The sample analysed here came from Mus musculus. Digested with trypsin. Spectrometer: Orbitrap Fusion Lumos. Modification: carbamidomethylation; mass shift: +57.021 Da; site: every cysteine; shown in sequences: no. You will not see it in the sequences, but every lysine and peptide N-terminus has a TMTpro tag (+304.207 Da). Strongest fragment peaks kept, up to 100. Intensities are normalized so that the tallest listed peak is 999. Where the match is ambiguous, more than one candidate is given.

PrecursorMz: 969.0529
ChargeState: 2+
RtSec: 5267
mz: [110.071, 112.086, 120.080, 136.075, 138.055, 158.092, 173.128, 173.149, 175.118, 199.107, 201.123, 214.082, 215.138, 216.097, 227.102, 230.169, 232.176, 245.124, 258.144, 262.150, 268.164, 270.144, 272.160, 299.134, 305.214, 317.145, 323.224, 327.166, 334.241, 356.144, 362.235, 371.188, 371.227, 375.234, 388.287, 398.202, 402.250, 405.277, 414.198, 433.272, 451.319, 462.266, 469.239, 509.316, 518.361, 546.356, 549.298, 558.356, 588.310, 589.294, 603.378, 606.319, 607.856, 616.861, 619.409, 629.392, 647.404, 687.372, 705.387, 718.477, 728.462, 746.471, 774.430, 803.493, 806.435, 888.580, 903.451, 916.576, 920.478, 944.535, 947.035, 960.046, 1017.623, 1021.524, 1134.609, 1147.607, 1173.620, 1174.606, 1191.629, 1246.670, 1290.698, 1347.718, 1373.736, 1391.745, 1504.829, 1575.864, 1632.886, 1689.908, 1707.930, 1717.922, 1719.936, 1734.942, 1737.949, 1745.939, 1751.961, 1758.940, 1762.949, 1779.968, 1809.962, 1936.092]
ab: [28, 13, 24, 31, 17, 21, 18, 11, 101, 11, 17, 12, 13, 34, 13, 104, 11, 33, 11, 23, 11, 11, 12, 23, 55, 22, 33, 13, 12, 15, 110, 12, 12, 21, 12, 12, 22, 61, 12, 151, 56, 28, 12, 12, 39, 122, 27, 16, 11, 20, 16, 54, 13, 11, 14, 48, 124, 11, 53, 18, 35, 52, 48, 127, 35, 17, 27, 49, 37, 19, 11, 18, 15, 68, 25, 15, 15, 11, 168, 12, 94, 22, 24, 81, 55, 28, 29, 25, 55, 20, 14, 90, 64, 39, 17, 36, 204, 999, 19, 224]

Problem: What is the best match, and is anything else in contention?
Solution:
- GALTVGITNTVGSSISR	99%

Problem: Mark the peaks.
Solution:
175.118 → y1
262.150 → y2
375.234 → y3
462.266 → y4
549.298 → y5
606.319 → y6
705.387 → y7
806.435 → y8
920.478 → y9
1021.524 → y10
1134.609 → y11
1191.629 → y12
1290.698 → y13
1391.745 → y14
1504.829 → y15
1575.864 → y16
362.235 → b1
433.272 → b2
546.356 → b3
647.404 → b4
746.471 → b5
803.493 → b6
916.576 → b7
1017.623 → b8
158.092 → y1-NH3
245.124 → y2-NH3
588.310 → y6-H2O
589.294 → y6-NH3
687.372 → y7-H2O
903.451 → y9-NH3
1173.620 → y12-H2O
1174.606 → y12-NH3
1373.736 → y14-H2O
629.392 → b4-H2O
728.462 → b5-H2O
334.241 → a1
405.277 → a2
518.361 → a3
619.409 → a4
718.477 → a5
888.580 → a7
960.046 → parent-H2O^2+
173.128 → int. TV-CO
201.123 → int. TV
215.138 → int. LT
216.097 → int. TN
258.144 → int. TVG
272.160 → int. GIT
299.134 → int. TNT-H2O
317.145 → int. TNT
371.227 → int. LTVG
112.086 → Imm-R-NH3
305.214 → intact tag

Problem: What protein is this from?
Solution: Glutamine--fructose-6-phosphate aminotransferase [isomerizing] 1 (Gfpt1, P47856), residues 456 to 472 (other genes whose proteins hold it: 1).